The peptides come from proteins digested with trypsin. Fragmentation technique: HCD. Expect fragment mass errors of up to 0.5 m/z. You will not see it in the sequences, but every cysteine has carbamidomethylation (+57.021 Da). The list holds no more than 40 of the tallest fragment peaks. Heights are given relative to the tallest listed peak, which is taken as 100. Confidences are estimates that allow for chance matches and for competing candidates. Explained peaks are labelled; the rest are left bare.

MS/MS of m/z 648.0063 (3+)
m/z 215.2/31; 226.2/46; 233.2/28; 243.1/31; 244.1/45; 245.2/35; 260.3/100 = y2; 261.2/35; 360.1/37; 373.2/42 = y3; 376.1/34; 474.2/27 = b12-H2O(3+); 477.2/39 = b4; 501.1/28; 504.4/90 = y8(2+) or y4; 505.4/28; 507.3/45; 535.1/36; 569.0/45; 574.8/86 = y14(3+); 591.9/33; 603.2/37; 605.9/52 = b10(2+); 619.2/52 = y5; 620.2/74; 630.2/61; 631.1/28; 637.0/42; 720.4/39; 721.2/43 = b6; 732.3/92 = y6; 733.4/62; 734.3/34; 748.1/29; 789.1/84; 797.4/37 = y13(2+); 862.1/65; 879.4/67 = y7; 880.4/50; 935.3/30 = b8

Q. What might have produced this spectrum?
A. GYKQEDVDKFLDMIIK, almost certain, 99%

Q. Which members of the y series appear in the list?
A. y2, y3, y5, y6, y7, y13 and y14.

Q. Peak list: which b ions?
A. b4, b6, b8 and b10.

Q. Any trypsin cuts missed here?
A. 2, located after K3 and K9.

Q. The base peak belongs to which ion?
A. The annotation at m/z 260.3 is y2, which stands for the last 2 residues (IK), charge 1+.